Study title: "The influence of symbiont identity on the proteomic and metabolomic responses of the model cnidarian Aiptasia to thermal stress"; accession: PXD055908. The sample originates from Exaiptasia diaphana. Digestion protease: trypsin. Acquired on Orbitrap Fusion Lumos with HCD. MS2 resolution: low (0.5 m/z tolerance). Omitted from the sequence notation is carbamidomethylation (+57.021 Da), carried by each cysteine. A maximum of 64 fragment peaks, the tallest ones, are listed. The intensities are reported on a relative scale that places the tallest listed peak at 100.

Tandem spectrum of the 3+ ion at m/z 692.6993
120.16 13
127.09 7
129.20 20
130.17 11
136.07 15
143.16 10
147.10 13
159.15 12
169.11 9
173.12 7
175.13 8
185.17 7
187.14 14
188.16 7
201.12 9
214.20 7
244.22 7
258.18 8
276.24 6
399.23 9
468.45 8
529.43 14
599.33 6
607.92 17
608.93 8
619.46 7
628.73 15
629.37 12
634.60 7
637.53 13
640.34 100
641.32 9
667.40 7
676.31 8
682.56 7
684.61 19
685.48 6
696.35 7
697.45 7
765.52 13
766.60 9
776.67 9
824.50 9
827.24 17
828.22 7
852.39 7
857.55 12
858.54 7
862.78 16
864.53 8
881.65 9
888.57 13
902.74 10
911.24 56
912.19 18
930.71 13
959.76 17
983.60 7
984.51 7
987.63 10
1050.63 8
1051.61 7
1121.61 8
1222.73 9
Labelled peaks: immonium F = 120.16, y1-H2O = 129.20, y1 = 147.10, b2 = 159.15, y2-H2O = 258.18, y2 = 276.24, y8^2 = 468.45, y17^3 = 607.92, y5-H2O = 619.46, y5 = 637.53, y18^3 = 640.34, y12-H2O^2 = 667.40, y12^2 = 676.31, y6 = 765.52, y14^2 = 776.67, y15^2 = 827.24, y16^2 = 862.78, y7 = 864.53, y17^2 = 911.24, y18^2 = 959.76, y9 = 1050.63, y9+i = 1051.61, y10 = 1121.61, y11 = 1222.73
Best candidate: TGPPATSLETADAVKTFLEK
Certainty: 0.99
Modified residues: none | Chemical formula: C92H150N22O32 | Monoisotopic mass: 2075.0787 Da | Intensity explained: 51% | Cleavages seen: 15 of 19 | Measured neutral mass: 2075.076 Da